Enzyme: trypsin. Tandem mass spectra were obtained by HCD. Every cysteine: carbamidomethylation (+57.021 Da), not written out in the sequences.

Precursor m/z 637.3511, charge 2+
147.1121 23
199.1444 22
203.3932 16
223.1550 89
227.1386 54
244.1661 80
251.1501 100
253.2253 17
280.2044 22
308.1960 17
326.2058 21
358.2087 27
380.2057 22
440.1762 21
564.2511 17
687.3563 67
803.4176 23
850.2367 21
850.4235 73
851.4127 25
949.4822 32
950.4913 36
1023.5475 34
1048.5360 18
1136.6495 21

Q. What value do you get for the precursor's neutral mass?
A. With 1.00728 as the proton mass, (m/z − 1.00728) × 2 = 1272.688 Da.

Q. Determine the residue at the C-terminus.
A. K = lysine.

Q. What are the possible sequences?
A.
* HLFEYLLNPK (0.99)

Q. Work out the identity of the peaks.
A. 147.1121 -> y1, 244.1661 -> y2, 358.2087 -> y3, 1023.5475 -> y8, 1136.6495 -> y9, 251.1501 -> b2, 803.4176 -> b6, 227.1386 -> y2-NH3, 380.2057 -> b3-H2O, 223.1550 -> a2

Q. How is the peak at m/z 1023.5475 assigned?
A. For m/z 1023.5475, the assignment is y8: the last 8 residues (FEYLLNPK), charge 1+.